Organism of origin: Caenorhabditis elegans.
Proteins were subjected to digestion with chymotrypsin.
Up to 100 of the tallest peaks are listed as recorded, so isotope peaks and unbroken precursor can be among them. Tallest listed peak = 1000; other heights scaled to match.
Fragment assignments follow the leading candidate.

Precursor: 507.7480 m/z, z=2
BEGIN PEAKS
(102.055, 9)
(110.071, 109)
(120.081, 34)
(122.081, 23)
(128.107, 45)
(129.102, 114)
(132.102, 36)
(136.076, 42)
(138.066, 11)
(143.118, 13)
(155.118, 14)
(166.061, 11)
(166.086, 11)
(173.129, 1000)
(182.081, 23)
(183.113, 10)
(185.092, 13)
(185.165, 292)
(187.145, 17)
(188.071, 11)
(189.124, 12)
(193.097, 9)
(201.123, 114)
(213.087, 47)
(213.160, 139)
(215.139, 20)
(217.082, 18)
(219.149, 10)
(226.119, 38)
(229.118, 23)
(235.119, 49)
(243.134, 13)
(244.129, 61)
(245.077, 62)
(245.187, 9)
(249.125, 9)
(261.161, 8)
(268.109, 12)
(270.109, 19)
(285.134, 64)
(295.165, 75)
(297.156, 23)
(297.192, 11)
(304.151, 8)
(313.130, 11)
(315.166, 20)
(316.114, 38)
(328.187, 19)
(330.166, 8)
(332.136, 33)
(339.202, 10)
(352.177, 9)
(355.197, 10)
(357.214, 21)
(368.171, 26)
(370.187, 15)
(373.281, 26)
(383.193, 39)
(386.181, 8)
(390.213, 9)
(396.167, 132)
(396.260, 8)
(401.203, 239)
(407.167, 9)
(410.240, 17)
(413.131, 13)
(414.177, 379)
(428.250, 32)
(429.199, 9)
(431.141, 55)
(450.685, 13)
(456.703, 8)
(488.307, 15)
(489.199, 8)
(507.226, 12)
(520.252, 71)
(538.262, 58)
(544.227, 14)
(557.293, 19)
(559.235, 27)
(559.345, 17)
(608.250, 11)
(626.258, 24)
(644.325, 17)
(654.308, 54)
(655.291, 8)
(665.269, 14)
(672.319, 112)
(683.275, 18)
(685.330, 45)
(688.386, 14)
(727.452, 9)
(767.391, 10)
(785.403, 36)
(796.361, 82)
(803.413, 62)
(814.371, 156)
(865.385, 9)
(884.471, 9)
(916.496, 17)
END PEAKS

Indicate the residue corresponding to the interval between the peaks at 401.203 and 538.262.
The separation is 137.059, consistent with histidine (H) at residue mass 137.059.

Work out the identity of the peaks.
  132.102 y1 +L
  189.124 y2 +G
  304.151 y3 +D
  401.203 y4 +P
  538.262 y5 +H
  685.330 y6 +F
  814.371 y7 +E
  201.123 b2 +SI
  330.166 b3 +E
  383.193 y4-H2O
  520.252 y5-H2O
  796.361 y7-H2O
  183.113 b2-H2O
  865.385 b8-H2O
  173.129 a2
  185.092 internal PD-CO
  213.087 internal PD
  215.139 internal IE-CO
  235.119 internal HP
  243.134 internal IE
  270.109 internal PDG
  285.134 internal FH
  396.167 internal EFH-H2O
  407.167 internal HPDG
  414.177 internal EFH
  102.055 imm(E)
  110.071 imm(H)
  120.081 imm(F)

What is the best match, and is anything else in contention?
#1 SIEFHPDGL (very high, 99%)

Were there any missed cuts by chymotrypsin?
Missed cleavage count: 1; located after F4.

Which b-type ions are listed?
b2 and b3.